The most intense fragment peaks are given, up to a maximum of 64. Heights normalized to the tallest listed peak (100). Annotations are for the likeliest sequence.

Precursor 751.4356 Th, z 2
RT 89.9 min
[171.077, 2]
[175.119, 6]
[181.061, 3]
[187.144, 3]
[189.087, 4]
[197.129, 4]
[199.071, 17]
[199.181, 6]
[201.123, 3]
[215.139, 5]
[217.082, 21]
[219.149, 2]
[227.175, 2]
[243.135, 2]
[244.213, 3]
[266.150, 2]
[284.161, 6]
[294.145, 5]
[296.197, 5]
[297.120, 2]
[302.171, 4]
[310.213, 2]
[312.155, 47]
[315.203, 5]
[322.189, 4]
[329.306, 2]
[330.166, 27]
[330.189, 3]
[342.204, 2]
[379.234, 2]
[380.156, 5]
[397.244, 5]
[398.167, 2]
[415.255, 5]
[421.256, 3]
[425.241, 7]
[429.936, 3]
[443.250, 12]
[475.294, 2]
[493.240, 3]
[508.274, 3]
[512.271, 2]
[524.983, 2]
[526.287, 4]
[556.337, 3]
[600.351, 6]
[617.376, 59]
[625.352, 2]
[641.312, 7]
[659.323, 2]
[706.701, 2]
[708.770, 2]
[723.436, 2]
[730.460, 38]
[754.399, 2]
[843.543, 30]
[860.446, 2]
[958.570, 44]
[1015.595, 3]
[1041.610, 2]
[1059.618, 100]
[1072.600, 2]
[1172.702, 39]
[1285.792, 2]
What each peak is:
175.119  y1
322.189  y2
421.256  y3
617.376  y5
730.460  y6
843.543  y7
958.570  y8
1059.618  y9
1172.702  y10
1285.792  y11
217.082  b2
330.166  b3
443.250  b4
659.323  b6
600.351  y5-NH3
1041.610  y9-H2O
199.071  b2-H2O
312.155  b3-H2O
425.241  b4-H2O
526.287  b5-H2O
641.312  b6-H2O
754.399  b7-H2O
189.087  a2
302.171  a3
415.255  a4
187.144  internal-IT-CO
197.129  internal-PV
199.181  internal-II-CO
201.123  internal-SI
215.139  internal-IT
227.175  internal-II
296.197  internal-PVV
310.213  internal-IPV
342.204  internal-DII
Proposed peptide: ESIITDIIPVVFR
Posterior probability: 99%
Lower-ranked matches: -
Mods: none; Theoretical neutral mass: 1500.8552 Da; Precursor mass error: +1.0 ppm; Matched intensity: 86%; Cleavages seen: 10 of 12; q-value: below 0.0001; Source protein: Uncharacterized protein (EHI_035980, C4M7F7); Residues: 668-680; Order taken from the database: E1-S2, P9-V10

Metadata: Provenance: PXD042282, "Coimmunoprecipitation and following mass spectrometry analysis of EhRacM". Organism of origin: Entamoeba histolytica HM-1:IMSS. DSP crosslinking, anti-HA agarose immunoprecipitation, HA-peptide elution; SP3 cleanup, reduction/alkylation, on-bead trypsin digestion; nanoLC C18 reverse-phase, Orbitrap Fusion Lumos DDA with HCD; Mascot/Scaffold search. Experimental condition: strain: HM-1:IMSS; material: trophozoites; genotype: HA-EhRacM overexpression; treatment: DSP crosslinking; medium: BIS medium; extract: anti-HA co-immunoprecipitation eluate. Peptides were produced with trypsin as the protease. Data were collected on Orbitrap Fusion Lumos.